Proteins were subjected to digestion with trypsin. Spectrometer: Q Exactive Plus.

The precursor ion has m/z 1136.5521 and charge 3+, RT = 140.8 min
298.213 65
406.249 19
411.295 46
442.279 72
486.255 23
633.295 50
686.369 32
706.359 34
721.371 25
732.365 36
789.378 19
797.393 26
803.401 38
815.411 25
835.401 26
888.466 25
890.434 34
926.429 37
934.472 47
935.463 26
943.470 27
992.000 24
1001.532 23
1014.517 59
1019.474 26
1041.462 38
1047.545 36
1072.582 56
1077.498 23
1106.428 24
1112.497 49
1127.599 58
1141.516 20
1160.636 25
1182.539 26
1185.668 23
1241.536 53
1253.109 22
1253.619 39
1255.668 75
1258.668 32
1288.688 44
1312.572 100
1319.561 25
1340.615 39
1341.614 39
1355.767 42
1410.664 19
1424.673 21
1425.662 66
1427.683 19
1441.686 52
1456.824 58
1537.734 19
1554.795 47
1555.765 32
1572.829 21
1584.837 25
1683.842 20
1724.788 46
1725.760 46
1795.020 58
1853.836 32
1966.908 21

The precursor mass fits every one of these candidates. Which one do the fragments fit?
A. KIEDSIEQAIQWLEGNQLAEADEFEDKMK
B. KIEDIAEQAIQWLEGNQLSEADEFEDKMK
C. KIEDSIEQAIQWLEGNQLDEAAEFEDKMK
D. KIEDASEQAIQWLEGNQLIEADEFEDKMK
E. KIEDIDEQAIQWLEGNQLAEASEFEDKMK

The answer is A.

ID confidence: 0.99
Interpreted peaks: 406.249 -> y3; 797.393 -> y6; 926.429 -> y7; 1041.462 -> y8; 1112.497 -> y9; 1241.536 -> y10; 1312.572 -> y11; 1425.662 -> y12; 1724.788 -> y15; 1853.836 -> y16; 1966.908 -> y17; 486.255 -> b4; 686.369 -> b6; 815.411 -> b7; 943.470 -> b8; 1014.517 -> b9; 1127.599 -> b10; 1255.668 -> b11; 721.371 -> b12++; 1554.795 -> b13; 1683.842 -> b14; 992.000 -> b17++; 633.295 -> y5-NH3
Probable co-eluting peptide: SVYEPLQTGLIAIDSMIPIGR (2+), giving 442.279 -> y4; 888.466 -> y8; 1072.582 -> y10; 1185.668 -> y11; 1355.767 -> y13; 1456.824 -> y14; 1795.020 -> y17